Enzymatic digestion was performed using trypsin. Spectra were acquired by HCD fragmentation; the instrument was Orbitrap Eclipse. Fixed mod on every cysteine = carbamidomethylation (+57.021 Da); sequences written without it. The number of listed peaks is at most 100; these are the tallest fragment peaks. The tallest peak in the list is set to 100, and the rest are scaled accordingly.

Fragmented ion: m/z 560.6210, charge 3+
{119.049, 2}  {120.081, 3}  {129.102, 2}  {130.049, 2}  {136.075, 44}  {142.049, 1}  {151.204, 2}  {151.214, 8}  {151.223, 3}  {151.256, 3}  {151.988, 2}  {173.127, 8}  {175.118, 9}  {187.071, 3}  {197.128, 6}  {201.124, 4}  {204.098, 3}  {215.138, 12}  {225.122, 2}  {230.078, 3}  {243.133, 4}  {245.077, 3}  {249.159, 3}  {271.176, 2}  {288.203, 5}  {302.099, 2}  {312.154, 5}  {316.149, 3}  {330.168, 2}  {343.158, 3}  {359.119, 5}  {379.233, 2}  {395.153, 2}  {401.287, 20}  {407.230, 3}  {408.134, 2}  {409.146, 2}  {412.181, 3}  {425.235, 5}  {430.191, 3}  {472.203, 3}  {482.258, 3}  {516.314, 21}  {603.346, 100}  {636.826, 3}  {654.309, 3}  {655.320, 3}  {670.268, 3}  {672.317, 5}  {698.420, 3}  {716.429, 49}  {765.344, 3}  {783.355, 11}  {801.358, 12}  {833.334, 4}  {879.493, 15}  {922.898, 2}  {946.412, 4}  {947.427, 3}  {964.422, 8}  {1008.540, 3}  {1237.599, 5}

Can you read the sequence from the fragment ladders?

The 3+ precursor at m/z 560.6210 corresponds to a neutral mass of 1678.841 Da.

Start at 19.018 (water plus a proton) and follow the y series from the C-terminus:
y1 175.118: +156.100 = R
y2 288.203: +113.085 = L/I
y3 401.287: +113.084 = L/I
y4 516.314: +115.027 = D
y5 603.346: +87.032 = S
y6 716.429: +113.083 = L/I
y7 879.493: +163.064 = Y
y8 1008.540: +129.047 = E
y? 1237.599: +229.059 = maybe D + N; order not shown
Remaining mass between the last y ion and MH+: 442.25 = a stretch that the mass alone does not identify

b-ion ladder, read starting at the N-terminus, from a single proton (1.007):
b2 243.133: +242.126 = maybe E + L/I, or K + N; order not shown
b3 330.168: +87.035 = S
b? 672.317: +342.149 = a stretch that the mass alone does not identify
b? 801.358: +129.041 = E
b? 964.422: +163.064 = Y

Between the cleavages of b 330.168 and y 1237.599, by the precursor mass: 113.09 = L/I

Sequence with mass gaps: [242.126]SL[229.059]EYLSDLLR. L = Leu or Ile.

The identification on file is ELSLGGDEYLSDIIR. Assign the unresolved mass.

The gap of 242.126 is EL, calculated 242.127.
The gap of 229.059 is GGD, calculated 229.070.
Peptide mass: 1678.841 Da (calculated).

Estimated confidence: 0.99
Fragment matches: 175.118 = y(1) +R | 288.203 = y(2) +I | 401.287 = y(3) +I | 516.314 = y(4) +D | 603.346 = y(5) +S | 716.429 = y(6) +L | 879.493 = y(7) +Y | 1008.540 = y(8) +E | 1237.599 = y(11) +GGD | 243.133 = b(2) +EL | 330.168 = b(3) +S | 672.317 = b(7) | 801.358 = b(8) +E | 964.422 = b(9) +Y | 271.176 = y(2)-17 | 698.420 = y(6)-18 | 225.122 = b(2)-18 | 312.154 = b(3)-18 | 425.235 = b(4)-18 | 482.258 = b(5)-18 | 654.309 = b(7)-18 | 783.355 = b(8)-18 | 946.412 = b(9)-18 | 215.138 = a(2) | 173.127 = LS-28 internal | 201.124 = LS internal | 230.078 = GGD internal | 245.077 = DE internal | 302.099 = GDE internal | 316.149 = LSD internal | 343.158 = LGGD internal | 359.119 = GGDE internal | 136.075 = immonium Y